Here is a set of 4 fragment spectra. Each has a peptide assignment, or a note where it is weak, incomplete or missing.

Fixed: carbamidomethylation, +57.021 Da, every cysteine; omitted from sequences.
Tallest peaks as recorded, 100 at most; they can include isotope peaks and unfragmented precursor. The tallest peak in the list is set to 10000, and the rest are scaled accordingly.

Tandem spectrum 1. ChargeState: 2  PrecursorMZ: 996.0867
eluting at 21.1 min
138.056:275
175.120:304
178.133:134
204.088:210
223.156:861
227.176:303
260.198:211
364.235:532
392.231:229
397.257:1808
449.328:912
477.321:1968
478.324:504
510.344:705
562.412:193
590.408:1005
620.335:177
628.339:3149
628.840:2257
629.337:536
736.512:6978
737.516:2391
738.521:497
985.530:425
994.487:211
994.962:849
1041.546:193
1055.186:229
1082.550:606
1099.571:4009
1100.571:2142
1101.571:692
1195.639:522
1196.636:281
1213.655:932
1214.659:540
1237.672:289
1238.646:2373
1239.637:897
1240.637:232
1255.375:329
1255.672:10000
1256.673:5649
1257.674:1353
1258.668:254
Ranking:
* KLDLWM(+15.99)LPEILIIHLK (prob. 55%)
Precursor neutral mass: 1990.159 Da
Explained peaks: b10 (1255.672), y6 (736.512), b10 isotope (1256.673), b10 2+ (628.339), y6 isotope (737.516), b10-NH3 (1238.646), b10 2+ isotope (628.840), internal LIIH (477.321), y3 (397.257), b10 2nd isotope (1257.674), y4 (510.344), b10 2+ 2nd isotope (629.337), internal IIH (364.235), internal LIIH isotope (478.324), y6 2nd isotope (738.521), internal IL (227.176), b10-H2O (1237.672), b10 3rd isotope (1258.668), y2 (260.198)

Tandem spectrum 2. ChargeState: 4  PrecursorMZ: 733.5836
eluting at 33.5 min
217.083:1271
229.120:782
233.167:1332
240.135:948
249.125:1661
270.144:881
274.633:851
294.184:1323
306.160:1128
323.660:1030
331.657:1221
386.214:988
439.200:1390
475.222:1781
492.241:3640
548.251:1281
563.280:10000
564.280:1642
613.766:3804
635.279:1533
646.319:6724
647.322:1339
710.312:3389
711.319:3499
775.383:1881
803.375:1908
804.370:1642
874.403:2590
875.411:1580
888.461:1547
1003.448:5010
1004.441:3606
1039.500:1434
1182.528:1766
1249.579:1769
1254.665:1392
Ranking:
* FEDRSPAAECLSEKETEELM(+15.99)AWMR (prob. 90%)
Modifications: oxidation on M20 | Mass error: +5.7 ppm | Bond coverage: 10 of 23 | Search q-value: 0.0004 | Precursor neutral mass: 2930.305 Da | Residues whose order the peaks leave open: F1-R4, P6-A7, C10-E15, T16-L19, M23-R24
Explained peaks: y4 (563.280), b9 (1003.448), y3 (492.241), y5 (710.312), b8 (874.403), b7 (803.375), y9 (1182.528), a2 (249.125), y4 isotope (564.280), b8 isotope (875.411), b5 (635.279), b4 (548.251), internal SE (217.083), y2 (306.160), internal PAA (240.135)

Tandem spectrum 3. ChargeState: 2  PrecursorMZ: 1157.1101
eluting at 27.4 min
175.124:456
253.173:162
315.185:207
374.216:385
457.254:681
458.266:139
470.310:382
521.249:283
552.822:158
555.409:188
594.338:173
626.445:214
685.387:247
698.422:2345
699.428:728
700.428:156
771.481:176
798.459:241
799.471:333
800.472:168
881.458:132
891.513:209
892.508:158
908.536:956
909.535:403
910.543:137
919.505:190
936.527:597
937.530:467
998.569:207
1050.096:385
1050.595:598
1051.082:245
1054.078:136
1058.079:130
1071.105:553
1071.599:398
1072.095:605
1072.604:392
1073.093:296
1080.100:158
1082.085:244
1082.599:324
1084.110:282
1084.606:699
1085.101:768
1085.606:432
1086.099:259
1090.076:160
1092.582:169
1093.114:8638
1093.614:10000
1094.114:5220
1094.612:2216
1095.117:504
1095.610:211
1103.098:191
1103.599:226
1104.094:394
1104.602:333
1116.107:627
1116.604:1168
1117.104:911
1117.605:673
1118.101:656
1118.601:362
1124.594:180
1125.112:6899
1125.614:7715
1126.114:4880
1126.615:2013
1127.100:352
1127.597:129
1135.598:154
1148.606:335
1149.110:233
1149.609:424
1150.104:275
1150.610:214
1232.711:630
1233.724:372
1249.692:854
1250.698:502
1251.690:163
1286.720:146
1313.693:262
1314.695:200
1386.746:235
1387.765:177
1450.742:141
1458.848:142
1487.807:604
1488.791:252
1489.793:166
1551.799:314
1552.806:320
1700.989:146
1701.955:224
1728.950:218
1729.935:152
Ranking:
* VTLRLDTHPAM(+15.99)VTVLEM(+15.99)GAAR (prob. 90%)
Modifications: oxidation on M11 and oxidation on M17 | Mass error: +3.3 ppm | Bond coverage: 6 of 20 | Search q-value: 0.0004 | Precursor neutral mass: 2312.206 Da | Residues whose order the peaks leave open: V1-R4, L5-D6, P9-E16, G18-R21
Explained peaks: p-CH4SO 2+ isotope (1125.614), p-CH4SO 2+ (1125.112), p-CH4SO 2+ 2nd isotope (1126.114), b6 (698.422), p-CH4SO 2+ 3rd isotope (1126.615), a8 (908.536), b6 isotope (699.428), y5-CH4SO (457.254), b8 (936.527), b8 isotope (937.530), p-NH3 2+ 2nd isotope (1149.609), a8 isotope (909.535), y4 (374.216), b4 (470.310), p-NH3 2+ (1148.606), b7 (799.471), y15-CH4SO isotope (1552.806), y15-CH4SO (1551.799), y5 (521.249), p-NH3 2+ 3rd isotope (1150.104), y13-CH4SO (1313.693), p-NH3 2+ isotope (1149.110), y10-CH4SO (998.569), y13-CH4SO isotope (1314.695), b8-NH3 (919.505), b7 isotope (800.472), b6 2nd isotope (700.428), b12-CH4SO (1286.720), a8 2nd isotope (910.543)

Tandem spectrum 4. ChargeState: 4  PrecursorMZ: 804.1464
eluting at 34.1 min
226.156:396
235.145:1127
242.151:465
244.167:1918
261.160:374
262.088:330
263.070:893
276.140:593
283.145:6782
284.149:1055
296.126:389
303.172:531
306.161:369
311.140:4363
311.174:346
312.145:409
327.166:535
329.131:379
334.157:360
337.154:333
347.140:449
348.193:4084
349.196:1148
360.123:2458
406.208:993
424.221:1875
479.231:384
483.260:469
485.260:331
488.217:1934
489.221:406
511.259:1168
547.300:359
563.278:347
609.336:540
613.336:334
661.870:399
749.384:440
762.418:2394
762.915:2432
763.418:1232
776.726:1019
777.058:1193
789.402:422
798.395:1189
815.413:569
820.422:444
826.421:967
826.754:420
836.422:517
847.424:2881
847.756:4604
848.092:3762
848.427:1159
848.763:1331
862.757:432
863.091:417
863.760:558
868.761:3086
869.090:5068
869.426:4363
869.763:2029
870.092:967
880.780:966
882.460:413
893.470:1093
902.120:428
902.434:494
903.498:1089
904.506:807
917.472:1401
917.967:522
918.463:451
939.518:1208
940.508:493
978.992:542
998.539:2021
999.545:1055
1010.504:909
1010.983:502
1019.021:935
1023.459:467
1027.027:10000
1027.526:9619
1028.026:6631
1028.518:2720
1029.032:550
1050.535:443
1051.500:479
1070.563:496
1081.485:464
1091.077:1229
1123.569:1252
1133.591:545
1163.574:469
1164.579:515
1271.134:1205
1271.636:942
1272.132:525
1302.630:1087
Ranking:
* SIFYVPDM(+15.99)KPSM(+15.99)FDVSRELGSSVALYSR (prob. 90%)
Modifications: oxidation on M8 and oxidation on M12 | Mass error: +1.3 ppm | Bond coverage: 9 of 27 | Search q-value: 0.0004 | Precursor neutral mass: 3212.556 Da | Residues whose order the peaks leave open: S1-F3, P6-P10, S11-M12, F13-D14, V15-E18, L19-G20, S21-V23, A24-R28
Explained peaks: y23 3+ isotope (869.090), y23 3+ 2nd isotope (869.426), b3 (348.193), y23 3+ (868.761), y14 2+ isotope (762.915), y14 2+ (762.418), y23 3+ 3rd isotope (869.763), y14 2+ 2nd isotope (763.418), b4 (511.259), b3 isotope (349.196), y16 2+ (893.470), y23 2+ (1302.630), y18 2+ (1010.504), y5 (609.336), y11-NH3 (1164.579), a4 (483.260), b18 2+ (1081.485), y8 (882.460)

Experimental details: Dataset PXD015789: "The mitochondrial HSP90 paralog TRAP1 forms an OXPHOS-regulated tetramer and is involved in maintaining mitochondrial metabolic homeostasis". The sample is from Homo sapiens. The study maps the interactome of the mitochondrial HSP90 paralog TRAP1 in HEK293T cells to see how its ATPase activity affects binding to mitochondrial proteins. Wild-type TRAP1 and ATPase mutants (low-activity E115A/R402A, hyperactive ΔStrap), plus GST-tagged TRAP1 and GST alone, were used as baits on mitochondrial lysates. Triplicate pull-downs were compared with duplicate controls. HEK293T cells transfected with TRAP1 constructs; mitochondrial lysate immunoprecipitation; SDS-PAGE (4-12%), in-gel trypsin digestion of two fractions; nanoLC (UltiMate 3000, PicoFrit, 3-36% acetonitrile gradient) on Q Exactive. Conditions of this sample: strain: HEK293T; material: mitochondrial lysate pull-down; treatment: bait: TRAP1 ΔStrap (hyperactive ATPase). Digestion protease: trypsin. Fragment spectra were generated by HCD and measured on Q Exactive.